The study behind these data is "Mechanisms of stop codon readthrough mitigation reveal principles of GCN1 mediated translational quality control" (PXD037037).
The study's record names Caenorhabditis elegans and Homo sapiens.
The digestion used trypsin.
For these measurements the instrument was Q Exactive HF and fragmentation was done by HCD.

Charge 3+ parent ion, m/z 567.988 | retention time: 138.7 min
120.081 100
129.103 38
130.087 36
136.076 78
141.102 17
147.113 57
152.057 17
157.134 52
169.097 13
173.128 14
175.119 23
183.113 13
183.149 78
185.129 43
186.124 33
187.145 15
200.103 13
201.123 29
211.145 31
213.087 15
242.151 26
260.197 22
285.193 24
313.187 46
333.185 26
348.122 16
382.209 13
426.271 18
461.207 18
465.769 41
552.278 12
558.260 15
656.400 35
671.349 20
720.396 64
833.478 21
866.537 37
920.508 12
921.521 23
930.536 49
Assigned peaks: 147.11 (y1); 260.20 (y2); 187.15 (y3(2+)); 720.40 (y6); 833.48 (y7); 930.54 (y8); 465.77 (y8(2+)); 185.13 (b2); 242.15 (b3); 313.19 (b4); 426.27 (b5); 129.10 (y1-H2O); 130.09 (y1-NH3); 656.40 (y6-CH4SO); 866.54 (y8-CH4SO); 157.13 (a2); 285.19 (a4); 200.10 (internal AGA); 348.12 (internal AEM[Oxidation]); 461.21 (internal IAEM[Oxidation]); 558.26 (internal PIAEM[Oxidation]); 671.35 (internal PIAEM[Oxidation]L)
ID: LAGAISSTAPIAEM[Oxidation]LIK
Certainty: very high, 99%
PTMs: oxidation on M14
Elemental formula: C75H132N18O24S
Calculated mass: 1700.9383 Da
Intensity explained: 56%
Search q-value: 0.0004
Stretches of unproven order: L1-A2, S6-A9, A12-M14